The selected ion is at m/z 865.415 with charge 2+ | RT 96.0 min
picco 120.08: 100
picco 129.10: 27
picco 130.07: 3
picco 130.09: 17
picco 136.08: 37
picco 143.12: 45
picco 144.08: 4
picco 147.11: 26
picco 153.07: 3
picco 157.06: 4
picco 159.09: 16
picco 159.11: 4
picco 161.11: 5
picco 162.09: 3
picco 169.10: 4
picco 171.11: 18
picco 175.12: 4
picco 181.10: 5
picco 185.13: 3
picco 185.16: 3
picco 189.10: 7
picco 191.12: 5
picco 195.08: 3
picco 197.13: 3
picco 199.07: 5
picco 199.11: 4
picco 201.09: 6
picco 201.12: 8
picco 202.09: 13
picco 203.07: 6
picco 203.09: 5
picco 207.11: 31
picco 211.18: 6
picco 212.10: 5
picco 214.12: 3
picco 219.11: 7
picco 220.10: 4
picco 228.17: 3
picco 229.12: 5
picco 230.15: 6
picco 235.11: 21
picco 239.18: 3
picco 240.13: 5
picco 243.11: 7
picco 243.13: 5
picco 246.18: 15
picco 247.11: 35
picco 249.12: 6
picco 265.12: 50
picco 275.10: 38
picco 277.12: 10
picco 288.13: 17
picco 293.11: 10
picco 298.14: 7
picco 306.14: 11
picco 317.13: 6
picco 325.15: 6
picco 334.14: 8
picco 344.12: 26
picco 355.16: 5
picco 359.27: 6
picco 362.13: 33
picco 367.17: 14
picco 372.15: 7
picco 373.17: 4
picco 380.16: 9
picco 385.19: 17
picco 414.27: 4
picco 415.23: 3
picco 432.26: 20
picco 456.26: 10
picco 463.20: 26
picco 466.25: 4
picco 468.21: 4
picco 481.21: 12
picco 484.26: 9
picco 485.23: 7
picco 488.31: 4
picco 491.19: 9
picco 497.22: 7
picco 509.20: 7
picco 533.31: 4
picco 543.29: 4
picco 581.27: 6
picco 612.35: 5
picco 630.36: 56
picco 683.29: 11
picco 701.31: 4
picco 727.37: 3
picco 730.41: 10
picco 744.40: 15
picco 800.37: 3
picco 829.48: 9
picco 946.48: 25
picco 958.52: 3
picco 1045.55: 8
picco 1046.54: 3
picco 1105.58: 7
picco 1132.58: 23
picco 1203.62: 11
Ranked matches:
1) EYSFASVCVNPTWVK, probability 99%
Modifications: none
Monoisotopic mass: 1728.8181 Da
Explained intensity: 60%
Backbone bonds with an ion: 11 of 14
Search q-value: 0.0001
Protein's organism: Priestia megaterium
Stretches of unproven order: E1-Y2, S3-F4, C8-V9
Fragment assignments: y1 +K (147.11) | y2 +V (246.18) | y3 +W (432.26) | y4 +T (533.31) | y5 +P (630.36) | y6 +N (744.40) | y8 +CV (946.48) | y9 +V (1045.55) | y10 +S (1132.58) | y11 +A (1203.62) | b2 +EY (293.11) | y1-H2O (129.10) | y1-NH3 (130.09) | y2-H2O (228.17) | y3-NH3 (415.23) | y5-H2O (612.35) | y6-NH3 (727.37) | b2-H2O (275.10) | b3-H2O (362.13) | b4-H2O (509.20) | a2 (265.12) | internal PT-H2O (181.10) | internal FA-CO (191.12) | internal PT (199.11) | internal VC (203.09) | internal SF-CO (207.11) | internal NP (212.10) | internal VN (214.12) | internal FA (219.11) | internal SF (235.11) | internal TW (288.13) | internal SFA (306.14) | internal CVN (317.13) | internal PTW-H2O (367.17) | internal PTW (385.19) | internal PTWV (484.26) | immonium F (120.08) | immonium Y (136.08) | immonium W (159.09)
Apparently also in the isolation window: GISDIDTSVTKEELFEVNQELVK (3+, m/z 865.11): b2 (171.11) | y3 (359.27) | b4 (373.17) | y4 (488.31) | y6 (730.41) | y7 (829.48) | y8 (958.52) | y9 (1105.58)

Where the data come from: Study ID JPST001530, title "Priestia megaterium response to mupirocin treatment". The sample analysed here came from Priestia megaterium NBRC 15308 = ATCC 14581. Conditions of this sample: strain: NBRC 15308 (ATCC 14581). Enzyme: trypsin. Which instrument? Q Exactive.